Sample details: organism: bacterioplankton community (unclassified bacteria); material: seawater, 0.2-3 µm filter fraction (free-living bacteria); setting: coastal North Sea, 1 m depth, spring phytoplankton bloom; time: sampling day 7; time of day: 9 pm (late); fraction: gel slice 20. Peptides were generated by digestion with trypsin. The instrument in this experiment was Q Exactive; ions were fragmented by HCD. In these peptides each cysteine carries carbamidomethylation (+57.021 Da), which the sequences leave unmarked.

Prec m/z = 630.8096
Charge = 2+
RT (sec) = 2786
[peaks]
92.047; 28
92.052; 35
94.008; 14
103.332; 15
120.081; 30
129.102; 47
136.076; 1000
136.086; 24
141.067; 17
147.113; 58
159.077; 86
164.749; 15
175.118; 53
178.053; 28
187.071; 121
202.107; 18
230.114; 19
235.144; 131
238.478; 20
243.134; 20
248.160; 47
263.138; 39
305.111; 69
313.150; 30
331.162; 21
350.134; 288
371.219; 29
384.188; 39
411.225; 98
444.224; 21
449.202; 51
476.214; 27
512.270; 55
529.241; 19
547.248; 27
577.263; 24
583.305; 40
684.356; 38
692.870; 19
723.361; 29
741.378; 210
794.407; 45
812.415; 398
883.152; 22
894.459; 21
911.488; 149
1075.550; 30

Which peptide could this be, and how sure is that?
DAYVAGTATYTK
Match probability: 99%
Other possibilities: none found

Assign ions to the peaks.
{"y(1)": 147.113, "y(2)": 248.160, "y(3)": 411.225, "y(4)": 512.270, "y(5)": 583.305, "y(6)": 684.356, "y(7)": 741.378, "y(8)": 812.415, "y(9)": 911.488, "b(2)": 187.071, "b(3)": 350.134, "b(4)": 449.202, "b(6)": 577.263, "y(1)-H2O": 129.102, "y(7)-H2O": 723.361, "y(8)-H2O": 794.407, "y(9)-NH3": 894.459, "a(2)": 159.077, "int AGT": 230.114, "int YV-CO": 235.144, "int YV": 263.138, "int GTAT": 331.162, "imm Y": 136.076}

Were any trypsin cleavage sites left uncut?
The peptide contains none.